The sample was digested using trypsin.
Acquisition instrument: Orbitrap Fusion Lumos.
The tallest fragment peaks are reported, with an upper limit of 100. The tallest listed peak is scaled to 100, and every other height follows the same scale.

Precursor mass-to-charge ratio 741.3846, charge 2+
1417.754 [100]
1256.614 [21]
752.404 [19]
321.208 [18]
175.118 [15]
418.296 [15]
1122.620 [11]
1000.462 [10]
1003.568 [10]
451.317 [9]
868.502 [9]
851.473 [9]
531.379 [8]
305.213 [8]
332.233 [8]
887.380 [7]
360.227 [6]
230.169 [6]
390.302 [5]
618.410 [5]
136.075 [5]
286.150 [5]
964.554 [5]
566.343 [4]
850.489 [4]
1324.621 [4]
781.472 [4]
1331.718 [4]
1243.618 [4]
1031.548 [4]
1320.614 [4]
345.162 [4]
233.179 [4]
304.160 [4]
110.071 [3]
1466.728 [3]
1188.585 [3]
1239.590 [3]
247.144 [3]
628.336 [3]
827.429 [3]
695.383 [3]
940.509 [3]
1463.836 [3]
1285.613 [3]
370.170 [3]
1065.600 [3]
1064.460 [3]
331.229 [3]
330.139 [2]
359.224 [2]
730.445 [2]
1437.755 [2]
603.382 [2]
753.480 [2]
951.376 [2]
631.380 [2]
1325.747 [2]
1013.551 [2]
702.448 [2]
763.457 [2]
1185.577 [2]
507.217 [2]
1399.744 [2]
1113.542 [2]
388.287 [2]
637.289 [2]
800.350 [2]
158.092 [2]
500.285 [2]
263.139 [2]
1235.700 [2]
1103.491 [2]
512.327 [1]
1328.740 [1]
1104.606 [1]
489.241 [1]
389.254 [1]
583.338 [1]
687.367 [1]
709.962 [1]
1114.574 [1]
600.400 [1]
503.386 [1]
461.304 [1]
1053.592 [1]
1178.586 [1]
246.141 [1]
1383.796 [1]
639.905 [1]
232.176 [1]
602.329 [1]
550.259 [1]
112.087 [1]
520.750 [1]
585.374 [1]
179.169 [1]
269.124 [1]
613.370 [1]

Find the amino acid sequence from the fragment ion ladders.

The precursor is at m/z 741.3846, its charge is 2+, and its neutral mass is 1480.755 Da.

y series, read from the C-terminus, starting from water plus a proton (19.018):
y1 175.118: +156.100 = R
y2 304.160: +129.042 = E
y? 951.376: +647.216 = a gap (residues unknown)
y? 1064.460: +113.084 = L/I
Last y ion to MH+: 417.30 = L/I with the terminal +304.21

Stepping through the b ions from the N-terminus, beginning from a proton (1.007):
b1 418.296: +417.289 = L/I with the terminal +304.21
b2 531.379: +113.083 = L/I
b3 618.410: +87.031 = S
b4 781.472: +163.062 = Y
b5 868.502: +87.030 = S
b7 1178.586: +310.084 = possibly M(+15.99) + Y (order not shown)
Last b ion to MH+ minus water: 285.17 = possibly V + W (order not shown)

What the steps support is [+304.2071]-LLSYS{310.084}ER; they leave the rest open. L = Leu or Ile.

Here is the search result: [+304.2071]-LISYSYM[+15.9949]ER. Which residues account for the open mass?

310.084: YM[+15.9949], 310.099 by calculation
Its calculated mass is 1480.756 Da, and the precursor gives 1480.755.

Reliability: very strong, 99%
Peak identities:
m/z 112.087: immonium R-NH3
m/z 136.075: immonium Y
m/z 158.092: y1-NH3
m/z 175.118: y1
m/z 286.150: y2-H2O
m/z 304.160: y2
m/z 305.213: tag ion
m/z 390.302: a1
m/z 418.296: b1
m/z 503.386: a2
m/z 531.379: b2
m/z 550.259: y4-CH4SO
m/z 600.400: b3-H2O
m/z 618.410: b3
m/z 637.289: y5-CH4SO
m/z 753.480: a4
m/z 763.457: b4-H2O
m/z 781.472: b4
m/z 800.350: y6-CH4SO
m/z 850.489: b5-H2O
m/z 868.502: b5
m/z 887.380: y7-CH4SO
m/z 951.376: y7
m/z 1000.462: y8-CH4SO
m/z 1013.551: b6-H2O
m/z 1064.460: y8
m/z 1178.586: b7